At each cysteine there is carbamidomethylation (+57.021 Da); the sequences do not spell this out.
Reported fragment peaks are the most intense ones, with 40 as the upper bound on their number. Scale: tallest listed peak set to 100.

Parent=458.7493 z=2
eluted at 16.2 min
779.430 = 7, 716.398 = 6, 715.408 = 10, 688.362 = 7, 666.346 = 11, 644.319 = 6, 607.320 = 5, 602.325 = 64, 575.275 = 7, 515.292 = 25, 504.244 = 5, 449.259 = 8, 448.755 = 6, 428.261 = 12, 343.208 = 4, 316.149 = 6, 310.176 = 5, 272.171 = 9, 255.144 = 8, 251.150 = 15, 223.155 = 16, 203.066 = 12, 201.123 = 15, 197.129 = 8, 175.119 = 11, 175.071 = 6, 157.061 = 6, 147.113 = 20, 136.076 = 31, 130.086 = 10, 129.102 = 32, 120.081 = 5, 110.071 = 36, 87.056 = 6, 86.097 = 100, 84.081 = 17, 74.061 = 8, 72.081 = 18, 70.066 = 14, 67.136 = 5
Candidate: HLLENYK - almost certain, 99%
Mods: none
Formula: C42H65N11O12
Intensity explained: 52%
Organism: Nezara viridula
Interpreted peaks: K-NH3 immonium 84.081 | L/I immonium 86.097 | N immonium 87.056 | H immonium 110.071 | y1-H2O 129.102 | y1-NH3 130.086 | Y immonium 136.076 | y1 147.113 | a2 223.155 | b2 251.150 | y2 310.176 | b5 607.320 | y5 666.346 | y6 779.430

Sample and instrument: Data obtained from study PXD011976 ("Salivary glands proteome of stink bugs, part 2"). Sampled organism(s): Nezara viridula. Experimental condition: material: salivary glands; sex and stage: mature female; extract: soluble protein extract, trypsin digest. The peptides result from digestion with trypsin. The peptides were measured on Q Exactive Plus.